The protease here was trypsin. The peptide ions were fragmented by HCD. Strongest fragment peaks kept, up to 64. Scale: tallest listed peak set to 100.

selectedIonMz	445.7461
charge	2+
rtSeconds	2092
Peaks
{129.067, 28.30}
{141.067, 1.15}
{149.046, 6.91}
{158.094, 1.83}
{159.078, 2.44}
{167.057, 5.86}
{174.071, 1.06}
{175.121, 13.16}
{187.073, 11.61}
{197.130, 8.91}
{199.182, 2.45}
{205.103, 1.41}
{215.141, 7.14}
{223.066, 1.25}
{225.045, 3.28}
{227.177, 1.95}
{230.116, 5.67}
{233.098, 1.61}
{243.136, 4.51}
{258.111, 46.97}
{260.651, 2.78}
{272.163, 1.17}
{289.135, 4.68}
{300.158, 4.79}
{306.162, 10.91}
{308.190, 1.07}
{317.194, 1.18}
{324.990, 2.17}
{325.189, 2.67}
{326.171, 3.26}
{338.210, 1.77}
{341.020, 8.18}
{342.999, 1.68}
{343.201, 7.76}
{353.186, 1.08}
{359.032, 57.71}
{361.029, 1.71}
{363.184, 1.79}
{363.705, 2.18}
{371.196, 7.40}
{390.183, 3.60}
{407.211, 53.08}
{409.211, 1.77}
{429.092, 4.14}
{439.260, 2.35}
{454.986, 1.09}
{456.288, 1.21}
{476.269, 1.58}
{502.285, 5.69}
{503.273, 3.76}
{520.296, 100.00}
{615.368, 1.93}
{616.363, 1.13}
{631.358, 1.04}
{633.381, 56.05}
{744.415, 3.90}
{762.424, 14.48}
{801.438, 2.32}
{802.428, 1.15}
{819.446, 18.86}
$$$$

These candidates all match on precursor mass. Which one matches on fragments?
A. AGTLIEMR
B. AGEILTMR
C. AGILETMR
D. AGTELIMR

The answer is B. How many b and y ions match? 8 for A, 12 for B, 6 for C and 6 for D.

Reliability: 0.99
Fragment matches:
- 129.067: b2
- 158.094: y1-NH3
- 159.078: internal GE-CO
- 175.121: y1
- 187.073: internal GE
- 197.130: internal LT-H2O
- 199.182: internal IL-CO
- 205.103: internal TM-CO
- 215.141: internal LT
- 227.177: internal IL
- 230.116: a3
- 233.098: internal TM
- 243.136: internal EI
- 258.111: b3
- 260.651: y4^2
- 289.135: y2-NH3
- 300.158: internal GEI
- 306.162: y2
- 308.190: y5-H2O^2
- 317.194: y5^2
- 343.201: a4
- 353.186: b4-H2O
- 371.196: b4
- 390.183: y3-NH3
- 407.211: y3
- 502.285: y4-H2O
- 503.273: y4-NH3
- 520.296: y4
- 615.368: y5-H2O
- 633.381: y5
- 744.415: y6-H2O
- 762.424: y6
- 801.438: y7-H2O
- 819.446: y7